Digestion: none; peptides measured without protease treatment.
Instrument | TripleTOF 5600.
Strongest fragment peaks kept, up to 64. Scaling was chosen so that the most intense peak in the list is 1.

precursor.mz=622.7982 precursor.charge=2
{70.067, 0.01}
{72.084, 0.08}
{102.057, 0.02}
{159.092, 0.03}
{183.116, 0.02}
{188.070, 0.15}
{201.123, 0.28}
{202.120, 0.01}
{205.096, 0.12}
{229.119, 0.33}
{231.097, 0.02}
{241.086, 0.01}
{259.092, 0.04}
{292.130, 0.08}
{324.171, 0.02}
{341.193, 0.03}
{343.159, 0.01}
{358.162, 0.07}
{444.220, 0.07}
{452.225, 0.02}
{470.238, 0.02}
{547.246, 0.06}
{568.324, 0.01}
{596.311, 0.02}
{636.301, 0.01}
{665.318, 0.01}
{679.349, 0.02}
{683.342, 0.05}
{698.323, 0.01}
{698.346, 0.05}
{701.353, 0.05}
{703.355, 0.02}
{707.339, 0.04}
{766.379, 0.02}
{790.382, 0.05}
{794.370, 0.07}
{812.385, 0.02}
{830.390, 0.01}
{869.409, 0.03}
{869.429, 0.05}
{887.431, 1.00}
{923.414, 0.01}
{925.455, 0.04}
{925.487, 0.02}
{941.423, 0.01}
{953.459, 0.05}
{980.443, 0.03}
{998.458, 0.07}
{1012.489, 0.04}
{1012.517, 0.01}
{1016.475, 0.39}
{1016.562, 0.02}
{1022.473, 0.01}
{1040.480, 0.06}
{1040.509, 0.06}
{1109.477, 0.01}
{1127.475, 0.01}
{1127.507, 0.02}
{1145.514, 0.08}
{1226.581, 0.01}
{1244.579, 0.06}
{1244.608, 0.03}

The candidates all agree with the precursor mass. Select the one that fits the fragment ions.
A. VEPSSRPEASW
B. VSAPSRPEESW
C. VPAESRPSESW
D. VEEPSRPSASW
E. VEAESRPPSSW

VEEPSRPSASW, option D. The b and y ions that match come to 7 for A, 5 for B, 5 for C, 14 for D and 7 for E.

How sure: confident
Fragment annotation: 70.067: imm P, 159.092: imm W, 201.123: a2, 205.096: y1, 229.119: b2, 231.097: int. EE-28, 259.092: int. EE, 292.130: y2, 341.193: int. PSR, 343.159: int. PSAS, 358.162: b3, 444.220: y8(2+), 547.246: y5, 596.311: int. PSRPSA, 698.346: b6, 703.355: y6, 790.382: y7, 869.429: y8-18, 887.431: y8, 953.459: b9, 998.458: y9-18, 1016.475: y9, 1022.473: b10-18, 1040.509: b10, 1127.507: y10-18, 1145.514: y10, 1244.579: p